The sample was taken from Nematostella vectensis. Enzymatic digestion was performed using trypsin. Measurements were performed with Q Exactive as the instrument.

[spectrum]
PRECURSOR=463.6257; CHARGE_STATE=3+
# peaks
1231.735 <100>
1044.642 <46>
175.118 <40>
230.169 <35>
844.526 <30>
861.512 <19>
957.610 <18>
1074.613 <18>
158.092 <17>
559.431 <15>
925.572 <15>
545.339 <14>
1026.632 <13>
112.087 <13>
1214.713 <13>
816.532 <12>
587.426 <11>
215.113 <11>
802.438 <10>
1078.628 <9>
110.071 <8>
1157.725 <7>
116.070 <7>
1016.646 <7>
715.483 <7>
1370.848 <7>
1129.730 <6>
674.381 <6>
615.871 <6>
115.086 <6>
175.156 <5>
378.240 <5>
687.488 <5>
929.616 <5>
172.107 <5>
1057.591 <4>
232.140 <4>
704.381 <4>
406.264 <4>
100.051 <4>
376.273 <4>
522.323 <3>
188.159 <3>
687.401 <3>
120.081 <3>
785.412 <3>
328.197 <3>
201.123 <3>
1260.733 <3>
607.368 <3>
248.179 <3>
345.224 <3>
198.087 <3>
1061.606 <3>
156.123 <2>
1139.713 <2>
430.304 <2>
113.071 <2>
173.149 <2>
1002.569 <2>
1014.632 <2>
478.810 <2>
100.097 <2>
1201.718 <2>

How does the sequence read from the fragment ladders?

The precursor's neutral mass is 1387.855 Da, given m/z 463.6257 and charge 3+.

y series, read from the C-terminus, beginning at water plus a proton (19.018):
y1 175.118: +156.100 = R
y2 232.140: +57.022 = G
y3 345.224: +113.084 = L/I
y5 545.339: +200.115 = a mass that would fit L/I + S, or T + V
y6 674.381: +129.042 = E
y7 802.438: +128.057 = Q
MH+ exceeds the last y ion by 586.42, corresponding to K(+229.16) with the terminal +229.16

b series, N-terminal residue first, counted from a proton (1.007):
b1 587.426: +586.419 = K(+229.16) with the terminal +229.16
b2 715.483: +128.057 = Q
b3 844.526: +129.043 = E
b4 957.610: +113.084 = L/I
b5 1044.642: +87.032 = S
b6 1157.725: +113.083 = L/I
Interval from the last b ion to the full peptide (MH+ less H2O): 213.13 = a mass that would fit G + R, or N + V

With a calculated mass of 1387.855 Da, [TMT6plex]-K[TMT6plex]QELSLGR is the matched peptide. The steps do not tell L from I, so the letters chosen there are not shown by the ladders.

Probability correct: 0.99
Labelled peaks:
- 112.087: imm. R-NH3
- 158.092: y_1-NH3
- 175.118: y_1
- 201.123: internal LS
- 215.113: y_2-NH3
- 230.169: tag ion
- 232.140: y_2
- 328.197: y_3-NH3
- 345.224: y_3
- 545.339: y_5
- 559.431: a_1
- 587.426: b_1
- 674.381: y_6
- 687.488: a_2
- 715.483: b_2
- 785.412: y_7-NH3
- 802.438: y_7
- 816.532: a_3
- 844.526: b_3
- 929.616: a_4
- 957.610: b_4
- 1016.646: a_5
- 1026.632: b_5-H2O
- 1044.642: b_5
- 1129.730: a_6
- 1139.713: b_6-H2O
- 1157.725: b_6